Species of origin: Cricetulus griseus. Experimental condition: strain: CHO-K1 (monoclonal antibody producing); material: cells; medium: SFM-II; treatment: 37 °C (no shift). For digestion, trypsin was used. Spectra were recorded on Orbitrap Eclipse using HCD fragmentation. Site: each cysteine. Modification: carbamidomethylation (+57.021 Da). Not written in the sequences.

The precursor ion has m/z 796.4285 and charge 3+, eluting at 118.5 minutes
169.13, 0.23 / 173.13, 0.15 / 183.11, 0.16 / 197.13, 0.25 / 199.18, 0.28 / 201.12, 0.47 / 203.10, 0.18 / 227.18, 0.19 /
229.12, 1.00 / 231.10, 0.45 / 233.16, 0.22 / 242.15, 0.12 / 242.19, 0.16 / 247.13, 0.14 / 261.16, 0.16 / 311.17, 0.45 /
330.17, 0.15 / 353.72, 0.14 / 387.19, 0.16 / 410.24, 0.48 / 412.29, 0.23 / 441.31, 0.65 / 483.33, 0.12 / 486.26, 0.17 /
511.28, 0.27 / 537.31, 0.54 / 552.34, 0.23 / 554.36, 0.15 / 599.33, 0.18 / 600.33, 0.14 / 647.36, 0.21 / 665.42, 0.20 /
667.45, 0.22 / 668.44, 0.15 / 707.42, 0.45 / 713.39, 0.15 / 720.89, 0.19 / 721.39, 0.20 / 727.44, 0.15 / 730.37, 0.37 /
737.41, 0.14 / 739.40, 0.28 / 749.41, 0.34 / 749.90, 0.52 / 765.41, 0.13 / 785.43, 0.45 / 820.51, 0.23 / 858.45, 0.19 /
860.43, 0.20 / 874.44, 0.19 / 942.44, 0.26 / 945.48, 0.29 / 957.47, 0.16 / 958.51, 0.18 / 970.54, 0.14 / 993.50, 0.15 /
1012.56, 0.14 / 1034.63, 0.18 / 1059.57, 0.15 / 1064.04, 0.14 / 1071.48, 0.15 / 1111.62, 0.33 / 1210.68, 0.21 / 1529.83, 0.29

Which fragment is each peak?
y2 +EV 247.13, y8 858.45, b2 +VE 229.12, b3 +T 330.17, b4 +G 387.19, b5 +V 486.26, b6 +L 599.33, b7 +K 727.44, b10 +PGM 1012.56, b11 +V 1111.62, b12 +V 1210.68, b15 +TFA 1529.83, b15++ 765.41, b13-H2O++ 647.36, b14-H2O++ 720.89, b14-NH3++ 721.39, a2 201.12, int. PVN 311.17, int. PVNV 410.24, int. PVNVT 511.28

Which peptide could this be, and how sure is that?
VETGVLKPGMVVTFAPVNVTTEV
Estimated confidence: 0.99

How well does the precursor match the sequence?
Computed m/z 796.4345, giving -7.6 ppm error.

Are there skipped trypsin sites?
No missed cleavages.